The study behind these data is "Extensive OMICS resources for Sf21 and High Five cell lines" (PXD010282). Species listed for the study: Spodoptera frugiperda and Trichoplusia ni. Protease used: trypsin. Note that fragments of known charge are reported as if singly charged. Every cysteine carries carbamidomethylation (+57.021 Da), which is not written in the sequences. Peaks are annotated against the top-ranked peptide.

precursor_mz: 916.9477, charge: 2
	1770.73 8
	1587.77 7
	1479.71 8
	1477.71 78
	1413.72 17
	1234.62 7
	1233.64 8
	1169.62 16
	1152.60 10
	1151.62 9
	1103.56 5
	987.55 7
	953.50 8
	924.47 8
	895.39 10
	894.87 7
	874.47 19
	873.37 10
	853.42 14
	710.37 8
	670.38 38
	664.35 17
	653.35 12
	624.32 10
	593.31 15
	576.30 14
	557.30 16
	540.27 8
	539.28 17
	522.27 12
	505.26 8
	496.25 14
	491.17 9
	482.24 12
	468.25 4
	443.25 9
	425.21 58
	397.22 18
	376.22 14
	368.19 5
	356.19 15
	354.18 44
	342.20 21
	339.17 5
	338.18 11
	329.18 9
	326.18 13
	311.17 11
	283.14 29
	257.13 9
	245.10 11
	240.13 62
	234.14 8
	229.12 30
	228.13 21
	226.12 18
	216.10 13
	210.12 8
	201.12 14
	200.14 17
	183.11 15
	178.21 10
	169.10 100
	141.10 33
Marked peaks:
ion	m/z
y2	234.14
y4	376.22
y5	505.26
y6	576.30
y9	874.47
y10	987.55
y14	1477.71
b2	228.13
b3	356.19
y15-H2O	1587.77
b2-H2O	210.12
b3-H2O	338.18
b3-NH3	339.17
a2	200.14
Candidate: QVQPMM[+15.9949]DLAQVAEAASK
Confidence in the match: more likely than not
Close rivals: QVQPM[+15.9949]MDLAQVAEAASK - less likely
These differ only in where the modification sits.
Precursor neutral mass: 1831.881 Da